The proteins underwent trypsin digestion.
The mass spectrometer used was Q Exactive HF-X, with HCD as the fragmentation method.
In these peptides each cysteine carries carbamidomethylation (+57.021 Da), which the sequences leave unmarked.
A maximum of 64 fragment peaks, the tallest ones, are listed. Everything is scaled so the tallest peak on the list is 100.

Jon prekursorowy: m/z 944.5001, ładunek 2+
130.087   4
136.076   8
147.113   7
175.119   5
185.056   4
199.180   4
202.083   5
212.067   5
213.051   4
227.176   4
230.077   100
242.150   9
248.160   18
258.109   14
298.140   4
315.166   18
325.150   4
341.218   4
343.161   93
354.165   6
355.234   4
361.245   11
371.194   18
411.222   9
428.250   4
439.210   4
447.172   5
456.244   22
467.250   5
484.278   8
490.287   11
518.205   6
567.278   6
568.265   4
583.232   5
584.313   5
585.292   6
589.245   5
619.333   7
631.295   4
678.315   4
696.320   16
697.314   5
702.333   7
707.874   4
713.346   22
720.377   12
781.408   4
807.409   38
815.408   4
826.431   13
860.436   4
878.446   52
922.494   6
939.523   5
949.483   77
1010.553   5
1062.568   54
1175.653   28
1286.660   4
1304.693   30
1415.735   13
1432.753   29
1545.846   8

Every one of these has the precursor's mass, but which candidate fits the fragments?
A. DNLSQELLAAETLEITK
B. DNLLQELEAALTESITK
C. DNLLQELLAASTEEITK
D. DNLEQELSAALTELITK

Candidate C.

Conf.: almost certain
Annotated peaks:
  130.087 y1-NH3
  147.113 y1
  199.180 LL-CO internal
  202.083 a2
  212.067 b2-H2O
  213.051 b2-NH3
  227.176 LL internal
  230.077 b2
  242.150 LQ internal
  248.160 y2
  258.109 QE internal
  315.166 a3
  325.150 b3-H2O
  341.218 NLL internal
  343.161 b3
  355.234 LLQ internal
  361.245 y3
  371.194 LQE internal
  428.250 a4
  447.172 STEE internal
  456.244 b4
  484.278 LLQE internal
  490.287 y4
  567.278 b5-NH3
  619.333 y5
  696.320 b6-NH3
  707.874 y13-H2O^2+
  713.346 b6
  720.377 y6
  807.409 y7
  826.431 b7
  860.436 y8-H2O
  878.446 y8
  922.494 b8-NH3
  939.523 b8
  949.483 y9
  1010.553 b9
  1062.568 y10
  1175.653 y11
  1304.693 y12
  1415.735 y13-NH3
  1432.753 y13
  1545.846 y14